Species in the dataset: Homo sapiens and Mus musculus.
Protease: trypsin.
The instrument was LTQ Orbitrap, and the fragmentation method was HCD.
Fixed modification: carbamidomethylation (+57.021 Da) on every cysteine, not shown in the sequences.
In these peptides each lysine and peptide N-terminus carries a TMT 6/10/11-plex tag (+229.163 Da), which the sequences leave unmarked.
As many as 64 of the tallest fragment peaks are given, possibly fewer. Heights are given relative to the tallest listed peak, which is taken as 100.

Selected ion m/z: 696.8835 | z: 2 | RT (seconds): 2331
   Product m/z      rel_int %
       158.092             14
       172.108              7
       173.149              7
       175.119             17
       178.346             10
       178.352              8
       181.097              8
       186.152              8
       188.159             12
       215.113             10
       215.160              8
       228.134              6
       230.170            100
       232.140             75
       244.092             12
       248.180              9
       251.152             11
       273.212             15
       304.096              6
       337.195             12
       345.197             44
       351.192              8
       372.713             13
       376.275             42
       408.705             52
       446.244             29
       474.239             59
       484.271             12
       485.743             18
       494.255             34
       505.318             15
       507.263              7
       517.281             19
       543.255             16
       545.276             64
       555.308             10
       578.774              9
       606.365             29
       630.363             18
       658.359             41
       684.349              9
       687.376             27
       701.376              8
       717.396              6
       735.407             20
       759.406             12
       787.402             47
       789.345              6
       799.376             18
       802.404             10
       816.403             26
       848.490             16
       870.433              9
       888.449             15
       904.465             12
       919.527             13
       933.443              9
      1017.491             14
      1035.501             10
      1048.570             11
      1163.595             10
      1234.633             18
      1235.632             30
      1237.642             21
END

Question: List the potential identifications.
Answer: DEALETEK, 99%

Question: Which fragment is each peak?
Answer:
- cleaved tag, 230.170
- b1, 345.197
- y1, 376.275
- a2, 446.244
- b2, 474.239
- y2, 505.318
- a3, 517.281
- b3, 545.276
- y3, 606.365
- a4, 630.363
- b4, 658.359
- y4-H2O, 717.396
- y4, 735.407
- a5, 759.406
- b5, 787.402
- y5, 848.490
- b6-H2O, 870.433
- b6, 888.449
- y6, 919.527
- b7, 1017.491
- y7, 1048.570

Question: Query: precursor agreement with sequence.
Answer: Expected m/z 696.8848; deviation -1.8 ppm.